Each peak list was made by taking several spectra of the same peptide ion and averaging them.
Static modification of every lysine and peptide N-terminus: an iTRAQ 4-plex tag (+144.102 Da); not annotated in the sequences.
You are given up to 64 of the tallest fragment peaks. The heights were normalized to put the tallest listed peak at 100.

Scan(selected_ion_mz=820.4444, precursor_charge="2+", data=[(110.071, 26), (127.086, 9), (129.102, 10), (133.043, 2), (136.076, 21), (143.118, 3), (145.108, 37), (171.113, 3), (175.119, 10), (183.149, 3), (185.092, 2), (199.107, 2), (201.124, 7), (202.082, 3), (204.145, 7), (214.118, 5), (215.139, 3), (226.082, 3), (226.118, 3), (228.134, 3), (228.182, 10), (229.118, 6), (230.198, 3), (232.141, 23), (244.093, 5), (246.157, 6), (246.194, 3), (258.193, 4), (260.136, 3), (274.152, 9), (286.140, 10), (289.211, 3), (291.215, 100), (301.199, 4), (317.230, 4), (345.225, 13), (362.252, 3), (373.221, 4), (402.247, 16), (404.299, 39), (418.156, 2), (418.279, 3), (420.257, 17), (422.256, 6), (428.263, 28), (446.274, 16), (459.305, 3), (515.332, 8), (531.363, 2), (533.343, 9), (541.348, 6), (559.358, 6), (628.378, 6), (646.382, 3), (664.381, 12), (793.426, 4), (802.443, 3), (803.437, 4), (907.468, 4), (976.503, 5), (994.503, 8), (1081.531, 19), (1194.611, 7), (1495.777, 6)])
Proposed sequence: SLTLSSNEMEIK - 0.99
Mods: only the fixed ones
Molecular formula: C64[13C]6H122N16[15N]2O24S
Calculated mass: 1638.8742 Da
Matched intensity: 63%
Cleavages seen: 11 of 11
Identified fragments: 145.108 = intact tag, 201.124 = internal-LS, 202.082 = internal-SN, 204.145 = a1, 215.139 = internal-LT, 226.082 = internal-NE-18, 232.141 = b1, 244.093 = internal-NE, 291.215 = y1, 317.230 = a2, 345.225 = b2, 404.299 = y2, 418.156 = internal-SSNE, 418.279 = a3, 428.263 = b3-18, 446.274 = b3, 515.332 = y3-18, 531.363 = a4, 533.343 = y3, 541.348 = b4-18, 559.358 = b4, 628.378 = b5-18, 646.382 = b5, 664.381 = y4, 793.426 = y5, 907.468 = y6, 976.503 = b8, 994.503 = y7, 1081.531 = y8, 1194.611 = y9

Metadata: Source organism: Plasmodium falciparum. The spectra were recorded with HCD fragmentation.